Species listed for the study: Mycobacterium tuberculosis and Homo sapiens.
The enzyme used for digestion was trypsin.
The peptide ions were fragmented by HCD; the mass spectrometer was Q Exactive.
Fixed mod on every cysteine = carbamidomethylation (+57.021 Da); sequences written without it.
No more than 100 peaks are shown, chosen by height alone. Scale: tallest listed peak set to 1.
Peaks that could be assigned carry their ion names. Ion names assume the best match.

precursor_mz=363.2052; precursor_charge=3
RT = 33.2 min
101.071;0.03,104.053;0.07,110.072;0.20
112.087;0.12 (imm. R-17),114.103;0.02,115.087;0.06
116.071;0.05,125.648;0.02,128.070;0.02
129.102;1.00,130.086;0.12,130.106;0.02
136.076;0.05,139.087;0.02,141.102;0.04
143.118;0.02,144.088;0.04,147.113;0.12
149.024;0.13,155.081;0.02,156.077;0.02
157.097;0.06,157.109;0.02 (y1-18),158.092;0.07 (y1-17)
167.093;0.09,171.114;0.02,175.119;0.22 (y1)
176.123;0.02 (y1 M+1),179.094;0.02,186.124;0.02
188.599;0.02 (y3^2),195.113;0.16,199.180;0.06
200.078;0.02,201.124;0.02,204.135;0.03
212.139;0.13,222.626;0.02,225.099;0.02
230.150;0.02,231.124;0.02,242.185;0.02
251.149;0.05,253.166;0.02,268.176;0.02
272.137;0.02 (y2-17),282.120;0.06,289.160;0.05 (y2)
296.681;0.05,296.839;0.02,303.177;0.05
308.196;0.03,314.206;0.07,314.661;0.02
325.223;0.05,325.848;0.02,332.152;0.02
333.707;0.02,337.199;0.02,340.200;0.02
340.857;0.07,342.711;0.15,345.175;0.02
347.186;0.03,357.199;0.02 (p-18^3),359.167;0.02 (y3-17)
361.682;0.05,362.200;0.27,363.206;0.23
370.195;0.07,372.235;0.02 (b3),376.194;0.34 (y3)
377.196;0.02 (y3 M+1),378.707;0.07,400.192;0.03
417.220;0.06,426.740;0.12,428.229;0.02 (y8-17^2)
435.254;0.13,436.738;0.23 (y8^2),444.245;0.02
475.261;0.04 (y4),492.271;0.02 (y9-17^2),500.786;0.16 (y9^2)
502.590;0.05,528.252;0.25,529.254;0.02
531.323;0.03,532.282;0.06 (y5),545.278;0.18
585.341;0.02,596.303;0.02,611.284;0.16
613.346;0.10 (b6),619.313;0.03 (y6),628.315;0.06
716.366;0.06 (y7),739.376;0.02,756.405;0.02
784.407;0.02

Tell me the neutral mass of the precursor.
With 1.00728 as the proton mass, (m/z − 1.00728) × 3 = 1086.594 Da.

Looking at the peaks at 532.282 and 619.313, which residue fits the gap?
That is a gap of 87.031, so it matches serine (S) (residue mass 87.032).

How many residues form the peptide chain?
10 residues long.

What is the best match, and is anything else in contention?
- SKRPSGVSNR - high, 99%

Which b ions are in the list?
b3 and b6.